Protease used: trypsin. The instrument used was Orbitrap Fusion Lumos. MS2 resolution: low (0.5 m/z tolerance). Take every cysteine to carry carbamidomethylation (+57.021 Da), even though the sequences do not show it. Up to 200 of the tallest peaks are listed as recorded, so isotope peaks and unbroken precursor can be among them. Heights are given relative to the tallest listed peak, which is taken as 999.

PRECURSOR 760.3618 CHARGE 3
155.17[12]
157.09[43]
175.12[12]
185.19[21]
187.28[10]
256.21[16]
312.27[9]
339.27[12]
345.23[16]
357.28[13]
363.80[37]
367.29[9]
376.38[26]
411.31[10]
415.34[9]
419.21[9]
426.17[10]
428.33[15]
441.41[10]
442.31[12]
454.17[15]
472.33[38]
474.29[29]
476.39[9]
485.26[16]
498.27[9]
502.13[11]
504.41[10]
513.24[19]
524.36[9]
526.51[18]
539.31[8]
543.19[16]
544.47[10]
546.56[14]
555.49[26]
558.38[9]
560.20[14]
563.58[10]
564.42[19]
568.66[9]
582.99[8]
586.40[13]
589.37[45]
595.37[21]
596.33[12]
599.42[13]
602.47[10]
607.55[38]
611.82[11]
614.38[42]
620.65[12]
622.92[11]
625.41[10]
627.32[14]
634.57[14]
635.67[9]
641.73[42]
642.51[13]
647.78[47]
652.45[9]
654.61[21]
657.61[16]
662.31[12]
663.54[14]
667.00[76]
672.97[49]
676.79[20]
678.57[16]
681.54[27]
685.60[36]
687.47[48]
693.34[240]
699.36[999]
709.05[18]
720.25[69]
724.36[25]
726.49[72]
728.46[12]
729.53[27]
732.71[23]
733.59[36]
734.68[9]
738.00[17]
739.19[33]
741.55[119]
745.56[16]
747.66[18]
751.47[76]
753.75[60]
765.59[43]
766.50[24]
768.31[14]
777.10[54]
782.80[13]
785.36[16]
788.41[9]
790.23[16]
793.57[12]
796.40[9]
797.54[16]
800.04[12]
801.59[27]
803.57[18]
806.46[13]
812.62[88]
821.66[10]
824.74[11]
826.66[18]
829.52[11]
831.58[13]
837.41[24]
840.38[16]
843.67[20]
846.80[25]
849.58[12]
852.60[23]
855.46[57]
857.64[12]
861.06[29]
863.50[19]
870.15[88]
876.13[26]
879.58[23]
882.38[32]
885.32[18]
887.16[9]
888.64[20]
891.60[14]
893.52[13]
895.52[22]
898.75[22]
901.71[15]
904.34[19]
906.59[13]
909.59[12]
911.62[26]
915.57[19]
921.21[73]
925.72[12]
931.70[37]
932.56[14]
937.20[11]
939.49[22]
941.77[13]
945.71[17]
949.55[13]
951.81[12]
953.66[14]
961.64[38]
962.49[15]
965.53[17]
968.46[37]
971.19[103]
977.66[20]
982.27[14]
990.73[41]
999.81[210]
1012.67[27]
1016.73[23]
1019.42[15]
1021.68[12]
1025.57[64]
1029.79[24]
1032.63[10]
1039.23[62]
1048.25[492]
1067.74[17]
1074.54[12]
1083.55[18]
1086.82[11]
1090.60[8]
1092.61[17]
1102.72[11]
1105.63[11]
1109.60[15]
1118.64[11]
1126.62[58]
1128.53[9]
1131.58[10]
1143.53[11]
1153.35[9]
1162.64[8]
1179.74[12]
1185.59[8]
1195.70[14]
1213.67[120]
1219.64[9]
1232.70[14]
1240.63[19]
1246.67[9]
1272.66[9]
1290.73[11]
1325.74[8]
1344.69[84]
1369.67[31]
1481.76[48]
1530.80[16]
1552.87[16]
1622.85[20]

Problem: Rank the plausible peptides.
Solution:
1) AIPGTTDAAHMSTGLEHDELGR: confident, 99%

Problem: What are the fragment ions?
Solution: y20^3 at 699.36 | y20^2 at 1048.25 | y20-18^3 or y20-17^3 at 693.34 | y19^2 at 999.81 | y11 at 1213.67 | y13^2 at 741.55 | y18^2 at 971.19 | y15^2 at 812.62 | y16^2 at 870.15 | y12 at 1344.69 | y6 at 726.49 | y9 at 1025.57 | y10 at 1126.62 | y7 at 855.46 | y14^2 at 777.10 | y12^2 at 672.97 | y13 at 1481.76 | y5 at 589.37 | y11^2 at 607.55 | y6^2 at 363.80 | y4 at 474.29 | b2 at 185.19

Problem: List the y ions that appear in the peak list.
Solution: y4, y5, y6, y7, y9, y10, y11, y12, y13, y14, y15, y16, y18, y19 and y20.

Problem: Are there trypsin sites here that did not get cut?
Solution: The peptide contains none.